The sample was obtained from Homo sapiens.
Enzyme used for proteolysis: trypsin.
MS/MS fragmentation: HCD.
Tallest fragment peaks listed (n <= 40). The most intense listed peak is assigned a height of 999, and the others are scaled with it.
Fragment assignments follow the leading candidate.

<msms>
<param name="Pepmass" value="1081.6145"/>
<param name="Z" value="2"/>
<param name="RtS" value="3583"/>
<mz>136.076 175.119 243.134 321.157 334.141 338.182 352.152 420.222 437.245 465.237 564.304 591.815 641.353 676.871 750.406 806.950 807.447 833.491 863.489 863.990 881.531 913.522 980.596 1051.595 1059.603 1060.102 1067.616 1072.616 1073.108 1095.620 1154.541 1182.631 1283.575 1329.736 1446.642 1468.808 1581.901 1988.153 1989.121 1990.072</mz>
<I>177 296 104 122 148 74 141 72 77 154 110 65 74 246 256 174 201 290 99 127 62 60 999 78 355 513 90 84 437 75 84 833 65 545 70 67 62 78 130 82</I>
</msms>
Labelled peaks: 175.119 (y1 +R); 338.182 (y2 +Y); 881.531 (y7); 980.596 (y8 +V); 1095.620 (y9 +D); 1329.736 (y11 +PH); 352.152 (b3 +TSY); 465.237 (b4 +L); 564.304 (b5 +V); 833.491 (b7 +LR); 1182.631 (b10 +PHD); 591.815 (b10 2+); 641.353 (b11 2+ +V); 676.871 (b12 2+ +A); 750.406 (b13 2+ +F); 806.950 (b14 2+ +L); 863.489 (b15 2+ +L); 321.157 (y2-NH3); 420.222 (y3-NH3); 1468.808 (y12-NH3); 1581.901 (y13-NH3); 334.141 (b3-H2O); 913.522 (b8-NH3); 1072.616 (parent-H2O 2+); 1073.108 (parent-NH3 2+); 136.076 (Imm-Y); 807.447 (b14 2+ 13C); 863.990 (b15 2+ 13C)
Suggested sequence: TSYLVLRPHDVAFLLVYR 99%
Modified residues: none | Calculated monoisotopic mass: 2161.2048 Da | Share of listed intensity explained: 78% | Protein match: Disintegrin and metalloproteinase domain-containing protein 2 (ADAM2, Q99965) | Taxon: Homo sapiens | Observed mass: 2161.214 Da | Order not shown by the fragments: T1-Y3, L6-R7, P8-H9